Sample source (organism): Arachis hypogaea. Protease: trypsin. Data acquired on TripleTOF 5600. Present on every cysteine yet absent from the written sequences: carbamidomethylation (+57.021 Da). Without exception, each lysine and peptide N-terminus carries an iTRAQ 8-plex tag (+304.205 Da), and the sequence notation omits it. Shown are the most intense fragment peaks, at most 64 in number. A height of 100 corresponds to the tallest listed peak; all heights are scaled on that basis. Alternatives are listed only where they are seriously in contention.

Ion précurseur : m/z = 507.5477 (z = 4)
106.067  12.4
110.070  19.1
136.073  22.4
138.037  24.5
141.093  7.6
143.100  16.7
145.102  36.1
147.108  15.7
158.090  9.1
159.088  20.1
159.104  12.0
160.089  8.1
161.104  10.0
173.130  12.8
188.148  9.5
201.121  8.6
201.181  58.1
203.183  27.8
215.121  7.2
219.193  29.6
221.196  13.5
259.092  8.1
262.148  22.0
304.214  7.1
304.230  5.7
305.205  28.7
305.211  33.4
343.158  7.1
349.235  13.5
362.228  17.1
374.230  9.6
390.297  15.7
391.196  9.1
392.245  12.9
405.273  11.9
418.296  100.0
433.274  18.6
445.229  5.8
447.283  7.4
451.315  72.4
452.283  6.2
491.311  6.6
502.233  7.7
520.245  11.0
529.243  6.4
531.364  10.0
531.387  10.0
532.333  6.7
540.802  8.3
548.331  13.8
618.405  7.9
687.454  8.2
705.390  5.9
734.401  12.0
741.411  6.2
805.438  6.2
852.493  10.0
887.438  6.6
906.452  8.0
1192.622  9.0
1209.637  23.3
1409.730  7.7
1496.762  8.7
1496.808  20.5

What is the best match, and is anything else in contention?
IISSIEQKEESR (secure, 99%)

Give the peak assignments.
{"y2 +SR": 262.148, "y3 +E": 391.196, "y4 +E": 520.245, "y6^2 +QK": 540.802, "y7 +E": 1209.637, "y9 +SI": 1409.730, "y9^2": 705.390, "y10 +S": 1496.808, "y11^2 +I": 805.438, "b1 +I": 418.296, "b2 +I": 531.387, "b3 +S": 618.405, "y1-17": 158.090, "y4-18": 502.233, "y7-17": 1192.622, "a1": 390.297, "whole tag": 305.211}

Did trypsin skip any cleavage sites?
It contains 1, located after K8.

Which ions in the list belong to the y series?
y2, y3, y4, y6, y7, y9, y10 and y11.

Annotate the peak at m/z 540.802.
m/z 540.802 is labelled y6^2, which refers to the last 6 residues (QKEESR), charge 2+.